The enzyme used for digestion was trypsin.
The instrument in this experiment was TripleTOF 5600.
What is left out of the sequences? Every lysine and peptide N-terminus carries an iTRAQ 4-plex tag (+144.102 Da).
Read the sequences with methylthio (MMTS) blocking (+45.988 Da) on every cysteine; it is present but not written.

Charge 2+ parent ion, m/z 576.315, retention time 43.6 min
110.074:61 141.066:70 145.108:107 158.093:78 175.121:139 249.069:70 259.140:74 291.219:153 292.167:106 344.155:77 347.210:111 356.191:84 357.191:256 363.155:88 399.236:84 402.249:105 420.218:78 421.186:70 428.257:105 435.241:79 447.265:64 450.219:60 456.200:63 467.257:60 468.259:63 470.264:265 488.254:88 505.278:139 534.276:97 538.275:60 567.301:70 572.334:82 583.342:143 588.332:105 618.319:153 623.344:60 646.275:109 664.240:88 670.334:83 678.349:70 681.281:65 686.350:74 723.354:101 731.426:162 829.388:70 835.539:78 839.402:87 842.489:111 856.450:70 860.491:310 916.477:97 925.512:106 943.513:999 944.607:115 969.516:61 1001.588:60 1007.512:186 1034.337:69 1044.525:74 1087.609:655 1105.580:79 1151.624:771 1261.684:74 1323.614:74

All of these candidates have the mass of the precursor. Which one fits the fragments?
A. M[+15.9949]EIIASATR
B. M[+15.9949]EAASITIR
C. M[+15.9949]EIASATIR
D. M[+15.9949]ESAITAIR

A fits best. Matched b and y fragment ions: 6 for A, 3 for B, 4 for C and 3 for D.

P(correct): 0.99
Interpreted peaks:
m/z 158.093: y1-17
m/z 175.121: y1
m/z 259.140: y2-17
m/z 347.210: y3
m/z 357.191: b2-64
m/z 421.186: b2
m/z 488.254: y5-17
m/z 505.278: y5
m/z 534.276: b3
m/z 842.489: y8-18
m/z 860.491: y8